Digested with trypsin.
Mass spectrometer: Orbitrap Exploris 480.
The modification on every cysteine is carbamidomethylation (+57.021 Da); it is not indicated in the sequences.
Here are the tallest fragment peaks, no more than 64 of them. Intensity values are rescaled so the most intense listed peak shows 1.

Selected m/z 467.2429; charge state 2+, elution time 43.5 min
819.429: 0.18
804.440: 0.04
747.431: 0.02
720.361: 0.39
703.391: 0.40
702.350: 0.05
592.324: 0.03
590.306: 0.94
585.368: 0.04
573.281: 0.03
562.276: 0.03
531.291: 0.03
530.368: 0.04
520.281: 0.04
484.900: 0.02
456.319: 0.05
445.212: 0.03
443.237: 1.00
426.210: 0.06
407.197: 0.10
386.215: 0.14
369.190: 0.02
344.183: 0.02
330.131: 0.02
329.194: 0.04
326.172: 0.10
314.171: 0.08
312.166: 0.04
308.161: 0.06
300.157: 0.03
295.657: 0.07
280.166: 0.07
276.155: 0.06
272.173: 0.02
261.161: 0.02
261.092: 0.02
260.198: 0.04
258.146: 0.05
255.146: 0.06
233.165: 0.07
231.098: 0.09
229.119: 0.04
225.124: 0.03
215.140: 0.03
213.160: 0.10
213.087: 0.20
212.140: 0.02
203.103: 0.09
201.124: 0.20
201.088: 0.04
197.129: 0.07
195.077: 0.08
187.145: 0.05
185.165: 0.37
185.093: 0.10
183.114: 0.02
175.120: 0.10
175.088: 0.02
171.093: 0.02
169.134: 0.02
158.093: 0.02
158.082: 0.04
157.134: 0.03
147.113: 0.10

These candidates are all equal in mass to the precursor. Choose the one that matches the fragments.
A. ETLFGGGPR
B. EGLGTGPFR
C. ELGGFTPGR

A - ETLFGGGPR.

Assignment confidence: 0.99
Annotated peaks: 158.09 -> y1-NH3; 175.12 -> y1; 187.15 -> internal TL-CO; 197.13 -> internal TL-H2O; 203.10 -> a2; 213.09 -> b2-H2O; 215.14 -> internal TL; 231.10 -> b2; 233.17 -> internal LF-CO; 255.15 -> y2-NH3; 261.16 -> internal LF; 272.17 -> y2; 295.66 -> y6^2+; 312.17 -> y3-NH3; 326.17 -> b3-H2O; 329.19 -> y3; 344.18 -> b3; 369.19 -> y4-NH3; 386.22 -> y4; 426.21 -> y5-NH3; 443.24 -> y5; 573.28 -> y6-NH3; 590.31 -> y6; 703.39 -> y7; 804.44 -> y8
Probably co-isolated: IVEALMEK/2 at m/z 466.76, with 147.11 -> y1; 213.16 -> b2; 276.16 -> y2; 407.20 -> y3; 520.28 -> y4; 720.36 -> y6; 819.43 -> y7